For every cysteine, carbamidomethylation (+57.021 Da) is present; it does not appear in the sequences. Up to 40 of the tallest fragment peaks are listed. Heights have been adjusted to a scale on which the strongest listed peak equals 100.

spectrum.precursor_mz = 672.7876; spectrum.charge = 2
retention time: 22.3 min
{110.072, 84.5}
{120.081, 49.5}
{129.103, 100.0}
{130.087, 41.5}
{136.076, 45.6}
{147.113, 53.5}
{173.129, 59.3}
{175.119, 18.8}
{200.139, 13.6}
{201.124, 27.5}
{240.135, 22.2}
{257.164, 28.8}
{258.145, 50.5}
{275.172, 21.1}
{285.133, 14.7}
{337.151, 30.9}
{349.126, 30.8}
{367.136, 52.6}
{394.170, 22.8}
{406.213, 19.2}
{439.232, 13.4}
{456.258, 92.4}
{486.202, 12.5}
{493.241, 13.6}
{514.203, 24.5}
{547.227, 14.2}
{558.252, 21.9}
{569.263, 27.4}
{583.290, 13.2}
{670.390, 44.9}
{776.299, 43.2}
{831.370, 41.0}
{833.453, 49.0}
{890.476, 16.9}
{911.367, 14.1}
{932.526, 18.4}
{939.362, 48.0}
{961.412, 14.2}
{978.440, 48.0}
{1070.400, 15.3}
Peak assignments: 110.072 [Imm-H], 120.081 [Imm-F], 129.103 [y1-H2O], 130.087 [y1-NH3], 136.076 [Imm-Y], 147.113 [y1], 258.145 [y2-NH3], 275.172 [y2], 285.133 [internal-HF], 349.126 [b3-H2O], 367.136 [b3], 406.213 [y3], 514.203 [b4], 547.227 [internal-DHFF], 558.252 [y8²⁺], 776.299 [b6], 831.370 [y6], 911.367 [a7], 939.362 [b7], 961.412 [y7-NH3], 978.440 [y7], 1070.400 [b8]
Candidate sequences: {"NDHFFDYMQK": "confident"}
Modifications: none
Chemical formula: C61H81N15O18S
Calculated mass: 1343.5605 Da
Bonds covered: 7 of 9
Protein: V-type proton ATPase catalytic subunit A (VMA1, P17255)
Location: 469-478
Protein's organism: Saccharomyces cerevisiae
Neutral mass: 1343.561 Da
Cleavage: one end was not made by the enzyme
Order taken from the database: N1-D2, F5-D6

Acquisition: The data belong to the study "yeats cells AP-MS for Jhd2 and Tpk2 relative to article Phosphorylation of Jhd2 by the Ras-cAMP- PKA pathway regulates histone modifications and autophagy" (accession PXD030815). Biological source: Saccharomyces cerevisiae. The sample: material: affinity-purified protein complexes from cell lysate; medium: YPD rich medium; time: grown to OD600 1.0; extract: anti-FLAG or IgG bead affinity purification, on-bead trypsin digest. Protein digestion was performed with trypsin. Measured on Q Exactive HF (HCD).